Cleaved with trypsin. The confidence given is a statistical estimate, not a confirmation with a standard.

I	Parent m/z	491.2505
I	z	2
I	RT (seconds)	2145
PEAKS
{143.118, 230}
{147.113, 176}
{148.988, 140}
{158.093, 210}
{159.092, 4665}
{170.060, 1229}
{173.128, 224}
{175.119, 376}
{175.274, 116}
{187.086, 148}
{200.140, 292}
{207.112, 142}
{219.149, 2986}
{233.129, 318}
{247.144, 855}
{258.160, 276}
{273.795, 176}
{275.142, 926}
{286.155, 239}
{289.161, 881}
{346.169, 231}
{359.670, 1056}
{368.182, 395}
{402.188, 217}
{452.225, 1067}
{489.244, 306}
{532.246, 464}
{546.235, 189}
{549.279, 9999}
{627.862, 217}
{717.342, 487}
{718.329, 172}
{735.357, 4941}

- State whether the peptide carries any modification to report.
  No modification to report.

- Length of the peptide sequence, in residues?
  It contains 8 residues.

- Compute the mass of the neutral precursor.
  Using (m/z − 1.00728) × 2, the mass is 980.486 Da.

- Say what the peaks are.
  158.093 (y1-NH3), 159.092 (imm W), 175.119 (y1), 219.149 (a2), 247.144 (b2), 258.160 (internal-VW-CO), 275.142 (y5++), 286.155 (internal-VW), 289.161 (y3), 359.670 (y6-NH3++), 368.182 (y6++), 452.225 (y4), 532.246 (y5-NH3), 549.279 (y5), 718.329 (y6-NH3), 735.357 (y6)

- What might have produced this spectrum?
  FVWPYGGR (0.99)

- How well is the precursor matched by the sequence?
  Against the calculated m/z of 491.2507, the error is -0.4 ppm.

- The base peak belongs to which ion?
  m/z: 549.279 | Ion: y5 | Description: the last 5 residues (PYGGR), charge 1+

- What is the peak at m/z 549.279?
  That peak, m/z 549.279, is y5: the last 5 residues (PYGGR), charge 1+.